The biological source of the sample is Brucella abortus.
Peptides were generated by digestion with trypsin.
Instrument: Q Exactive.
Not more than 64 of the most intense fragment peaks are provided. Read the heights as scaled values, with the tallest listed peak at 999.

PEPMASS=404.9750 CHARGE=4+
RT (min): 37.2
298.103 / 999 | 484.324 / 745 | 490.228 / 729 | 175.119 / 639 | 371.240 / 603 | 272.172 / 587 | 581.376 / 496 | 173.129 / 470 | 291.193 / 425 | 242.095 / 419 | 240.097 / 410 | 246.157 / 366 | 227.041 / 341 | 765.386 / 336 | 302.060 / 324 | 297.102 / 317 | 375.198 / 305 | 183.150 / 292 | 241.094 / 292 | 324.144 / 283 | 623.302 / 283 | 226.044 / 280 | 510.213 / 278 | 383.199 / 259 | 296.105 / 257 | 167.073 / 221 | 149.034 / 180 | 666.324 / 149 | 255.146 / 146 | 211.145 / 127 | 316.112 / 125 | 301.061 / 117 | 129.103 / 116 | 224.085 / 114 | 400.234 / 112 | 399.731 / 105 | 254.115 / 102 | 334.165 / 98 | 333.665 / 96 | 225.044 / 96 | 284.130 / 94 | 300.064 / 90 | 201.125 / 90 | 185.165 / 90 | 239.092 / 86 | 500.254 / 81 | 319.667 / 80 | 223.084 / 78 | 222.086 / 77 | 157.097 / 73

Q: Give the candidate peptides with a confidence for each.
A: KN(+0.98)GHEVVPSSPLVPR [fairly high, 95%]

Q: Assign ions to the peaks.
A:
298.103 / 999 ? | 484.324 / 745 y4 | 490.228 / 729 ? | 175.119 / 639 y1 | 371.240 / 603 y3 | 272.172 / 587 y2 | 581.376 / 496 y5 | 173.129 / 470 ? | 291.193 / 425 y5++ | 242.095 / 419 ? | 240.097 / 410 ? | 246.157 / 366 ? | 227.041 / 341 ? | 765.386 / 336 b7 | 302.060 / 324 ? | 297.102 / 317 ? | 375.198 / 305 ? | 183.150 / 292 ? | 241.094 / 292 ? | 324.144 / 283 ? | 623.302 / 283 ? | 226.044 / 280 ? | 510.213 / 278 ? | 383.199 / 259 b7++ | 296.105 / 257 ? | 167.073 / 221 ? | 149.034 / 180 ? | 666.324 / 149 b6 | 255.146 / 146 y2-NH3 | 211.145 / 127 ? | 316.112 / 125 ? | 301.061 / 117 ? | 129.103 / 116 ? | 224.085 / 114 ? | 400.234 / 112 ? | 399.731 / 105 ? | 254.115 / 102 ? | 334.165 / 98 ? | 333.665 / 96 b6++ | 225.044 / 96 ? | 284.130 / 94 b5++ | 300.064 / 90 ? | 201.125 / 90 ? | 185.165 / 90 ? | 239.092 / 86 ? | 500.254 / 81 ? | 319.667 / 80 ? | 223.084 / 78 ? | 222.086 / 77 ? | 157.097 / 73 ?

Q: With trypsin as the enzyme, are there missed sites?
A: 1: after K1.